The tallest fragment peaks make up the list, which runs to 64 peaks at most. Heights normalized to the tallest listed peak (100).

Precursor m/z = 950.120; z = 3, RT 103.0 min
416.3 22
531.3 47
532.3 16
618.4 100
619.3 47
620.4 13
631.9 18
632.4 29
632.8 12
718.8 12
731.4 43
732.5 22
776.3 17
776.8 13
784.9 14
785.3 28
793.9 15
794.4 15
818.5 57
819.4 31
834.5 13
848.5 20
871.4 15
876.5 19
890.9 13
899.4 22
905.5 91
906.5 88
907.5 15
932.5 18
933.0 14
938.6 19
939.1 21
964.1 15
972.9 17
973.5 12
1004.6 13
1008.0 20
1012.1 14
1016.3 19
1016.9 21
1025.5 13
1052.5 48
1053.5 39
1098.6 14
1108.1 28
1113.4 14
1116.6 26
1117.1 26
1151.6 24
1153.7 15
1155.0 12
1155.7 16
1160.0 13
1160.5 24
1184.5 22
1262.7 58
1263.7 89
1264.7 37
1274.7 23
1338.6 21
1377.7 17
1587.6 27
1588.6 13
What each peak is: y3 (416.3); y4 (531.3); y5 (618.4); y6 (731.4); y7 (818.5); y8 (905.5); y9 (1052.5); y11 (1262.7); y11²⁺ (631.9); b6 (632.4); b15²⁺ (793.9); b18²⁺ (972.9); b19²⁺ (1016.3); b15-H2O²⁺ (784.9); y4 isotope (532.3); y5 isotope (619.3); y6 isotope (732.5); y7 isotope (819.4); y9 isotope (1053.5)
Peptide matches:
1) SDEATQHITEATSTNPLFSSLSDLQR	fairly confident
Intensity explained: 43%
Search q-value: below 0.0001
From protein: cGMP-dependent protein kinase (AB1Y20_009319, A0AB34K408)
Protein's organism: Prymnesium parvum

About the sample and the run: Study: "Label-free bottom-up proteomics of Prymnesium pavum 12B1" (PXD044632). The sample material stems from Prymnesium parvum. Conditions of this sample: strain: 12B1; material: lyophilized cell pellet; extract: tryptic peptides (urea/SDS lysate). Digestion: trypsin. The spectra come from Orbitrap Fusion, and fragmentation was by CID. Fragment tolerance: 0.5 m/z.